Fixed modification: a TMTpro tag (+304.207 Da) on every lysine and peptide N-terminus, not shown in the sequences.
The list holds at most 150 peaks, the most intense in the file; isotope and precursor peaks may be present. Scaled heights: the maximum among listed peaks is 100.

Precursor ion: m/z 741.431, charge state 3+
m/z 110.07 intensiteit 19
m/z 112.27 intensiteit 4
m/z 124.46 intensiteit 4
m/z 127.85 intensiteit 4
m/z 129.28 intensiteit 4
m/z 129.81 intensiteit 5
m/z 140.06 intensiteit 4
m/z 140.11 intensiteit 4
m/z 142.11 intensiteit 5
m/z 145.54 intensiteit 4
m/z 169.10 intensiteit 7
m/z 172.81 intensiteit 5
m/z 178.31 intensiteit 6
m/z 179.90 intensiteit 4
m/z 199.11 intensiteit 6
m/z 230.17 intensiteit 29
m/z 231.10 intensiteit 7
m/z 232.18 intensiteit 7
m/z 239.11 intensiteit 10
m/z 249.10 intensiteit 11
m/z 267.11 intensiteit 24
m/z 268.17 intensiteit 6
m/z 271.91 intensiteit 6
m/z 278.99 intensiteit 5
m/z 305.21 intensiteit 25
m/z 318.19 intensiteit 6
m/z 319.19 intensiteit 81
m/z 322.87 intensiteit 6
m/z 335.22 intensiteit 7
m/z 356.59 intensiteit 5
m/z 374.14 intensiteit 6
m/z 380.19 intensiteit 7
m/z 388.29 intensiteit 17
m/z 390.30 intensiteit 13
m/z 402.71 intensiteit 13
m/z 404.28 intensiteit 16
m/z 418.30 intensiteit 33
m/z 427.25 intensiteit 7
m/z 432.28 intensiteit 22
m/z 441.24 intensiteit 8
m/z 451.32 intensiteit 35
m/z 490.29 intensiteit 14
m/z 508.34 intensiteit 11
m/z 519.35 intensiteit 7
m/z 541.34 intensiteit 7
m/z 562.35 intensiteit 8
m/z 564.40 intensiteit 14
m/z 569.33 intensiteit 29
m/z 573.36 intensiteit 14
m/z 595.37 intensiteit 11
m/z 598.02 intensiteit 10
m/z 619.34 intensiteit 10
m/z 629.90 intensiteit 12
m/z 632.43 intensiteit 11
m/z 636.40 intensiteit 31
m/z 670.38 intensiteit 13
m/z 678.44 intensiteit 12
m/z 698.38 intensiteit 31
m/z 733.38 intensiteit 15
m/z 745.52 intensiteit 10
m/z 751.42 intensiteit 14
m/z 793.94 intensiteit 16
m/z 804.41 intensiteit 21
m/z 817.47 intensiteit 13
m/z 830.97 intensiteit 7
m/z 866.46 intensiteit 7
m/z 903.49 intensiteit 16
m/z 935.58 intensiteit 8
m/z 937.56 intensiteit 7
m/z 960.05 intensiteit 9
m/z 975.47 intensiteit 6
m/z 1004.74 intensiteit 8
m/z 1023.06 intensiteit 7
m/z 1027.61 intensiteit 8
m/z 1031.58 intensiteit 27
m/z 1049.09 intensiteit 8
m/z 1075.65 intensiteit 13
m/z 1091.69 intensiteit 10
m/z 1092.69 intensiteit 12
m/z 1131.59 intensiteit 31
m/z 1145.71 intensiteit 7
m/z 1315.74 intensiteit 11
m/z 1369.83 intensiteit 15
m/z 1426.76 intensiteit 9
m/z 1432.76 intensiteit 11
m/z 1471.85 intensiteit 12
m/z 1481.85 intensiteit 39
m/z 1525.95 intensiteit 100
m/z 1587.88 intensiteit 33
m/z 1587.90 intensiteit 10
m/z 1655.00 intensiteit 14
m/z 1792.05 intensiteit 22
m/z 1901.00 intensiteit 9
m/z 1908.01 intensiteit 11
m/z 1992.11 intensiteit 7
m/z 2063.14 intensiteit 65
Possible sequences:
1. ITLLW[Trp->Kynurenin]RPPADDGGAK (prob. 90%)
Formula: C88[13C]14H166N22[15N]4O28
Monoisotopic mass: 2221.2716 Da
Protein match: Titin (Ttn, A2ASS6)
Location: 28772-28786
Neutral mass: 2221.271 Da
Stretches of unproven order: P7-A9, G12-A14
Labelled peaks:
451.32,y1
636.40,y4
751.42,y5
866.46,y6
1131.59,y9
418.30,b1
519.35,b2
632.43,b3
745.52,b4
935.58,b5
1091.69,b6
1471.85,b10
793.94,b11++
562.35,y3-NH3
390.30,a1
305.21,intact tag
1092.69,b6 isotope

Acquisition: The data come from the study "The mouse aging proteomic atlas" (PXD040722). Derived from Mus musculus. Conditions of this sample: strain: C57BL/6J; genotype: wild type; mixed in run: ages 6, 15, 24 and 30 months. The proteins were cleaved with trypsin. Recorded on Orbitrap Fusion Lumos.